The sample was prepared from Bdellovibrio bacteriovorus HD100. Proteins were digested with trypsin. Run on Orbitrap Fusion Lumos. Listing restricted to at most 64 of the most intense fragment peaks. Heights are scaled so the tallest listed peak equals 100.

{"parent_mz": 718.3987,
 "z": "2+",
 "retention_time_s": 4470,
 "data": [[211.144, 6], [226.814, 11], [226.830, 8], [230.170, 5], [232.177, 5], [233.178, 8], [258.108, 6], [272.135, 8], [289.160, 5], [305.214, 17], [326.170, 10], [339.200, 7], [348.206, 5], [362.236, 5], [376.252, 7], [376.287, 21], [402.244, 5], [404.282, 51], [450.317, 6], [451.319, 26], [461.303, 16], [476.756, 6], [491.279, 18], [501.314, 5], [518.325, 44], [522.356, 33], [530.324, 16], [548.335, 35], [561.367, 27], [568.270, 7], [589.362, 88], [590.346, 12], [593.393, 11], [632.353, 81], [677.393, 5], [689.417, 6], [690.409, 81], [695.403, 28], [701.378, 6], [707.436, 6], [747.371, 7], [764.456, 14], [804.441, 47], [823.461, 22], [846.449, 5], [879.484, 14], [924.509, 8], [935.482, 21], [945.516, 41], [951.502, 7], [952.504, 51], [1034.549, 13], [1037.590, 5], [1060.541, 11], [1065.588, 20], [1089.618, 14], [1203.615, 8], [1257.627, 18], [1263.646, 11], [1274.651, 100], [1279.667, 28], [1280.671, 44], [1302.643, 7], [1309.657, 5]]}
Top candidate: (tmtpro)-ADVVDMVINR
Assignment confidence: confident, 99%
Other possibilities: n/a
Molecular formula: C55[13C]7H107N15[15N]2O19S
Theoretical neutral mass: 1434.7825 Da
Intensity explained: 24%
Cleavages seen: 8 of 9
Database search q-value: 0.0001
Species: Bdellovibrio bacteriovorus
Precursor neutral mass: 1434.783 Da
Residues the ladder does not order: N9-R10
Ions assigned: y2 (289.16), y3 (402.24), y4 (501.31), y5 (632.35), y7 (846.45), y8 (945.52), y9 (1060.54), b1 (376.25), b2 (491.28), b3 (590.35), b4 (689.42), b5 (804.44), b6 (935.48), b7 (1034.55), y2-NH3 (272.14), intact tag (305.21)
Further peaks fit a co-eluting peptide: (tmtpro)-GVSFQELPIDGNAAK(tmtpro) (3+), giving y1 (451.32), b2 (461.30), y2 (522.36), b3 (548.34), y3 (593.39), b4 (695.40), y4 (707.44), y5 (764.46), b5 (823.46), y6 (879.48), b6 (952.50), b7 (1065.59), y8 (1089.62)